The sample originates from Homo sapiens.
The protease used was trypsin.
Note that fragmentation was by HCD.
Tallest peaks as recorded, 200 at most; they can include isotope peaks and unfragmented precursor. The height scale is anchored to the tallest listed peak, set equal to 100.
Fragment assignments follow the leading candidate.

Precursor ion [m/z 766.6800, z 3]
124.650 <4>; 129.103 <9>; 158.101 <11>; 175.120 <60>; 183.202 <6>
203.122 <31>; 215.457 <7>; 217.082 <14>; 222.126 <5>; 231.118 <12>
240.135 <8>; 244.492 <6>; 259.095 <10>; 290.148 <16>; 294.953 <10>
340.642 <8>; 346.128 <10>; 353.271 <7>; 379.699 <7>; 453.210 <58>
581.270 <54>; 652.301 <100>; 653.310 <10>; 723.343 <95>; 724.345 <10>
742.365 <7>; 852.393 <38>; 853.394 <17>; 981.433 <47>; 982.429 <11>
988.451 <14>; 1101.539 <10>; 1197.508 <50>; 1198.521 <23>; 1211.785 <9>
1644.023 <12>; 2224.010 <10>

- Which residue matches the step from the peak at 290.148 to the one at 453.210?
  Difference 163.062, in line with tyrosine (Y) (residue mass 163.063).

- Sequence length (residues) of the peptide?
  21 residues.

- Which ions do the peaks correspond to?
  175.120 y1 +R | 290.148 y2 +D | 453.210 y3 +Y | 581.270 y4 +Q | 652.301 y5 +A | 723.343 y6 +A | 852.393 y7 +E | 981.433 y8 +E | 1197.508 y10 +SE | 231.118 b2 +MV | 988.451 b10 | 1101.539 b11 +I | 203.122 a2 | 217.082 int SE | 259.095 int EE | 346.128 int SEE | 653.310 y5+i | 724.345 y6+i | 853.394 y7+i | 982.429 y8+i | 1198.521 y10+i

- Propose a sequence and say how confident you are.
  MVEKEEAGGGISEEEAAQYDR (confidence 0.99)

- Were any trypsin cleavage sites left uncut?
  1 altogether: after K4.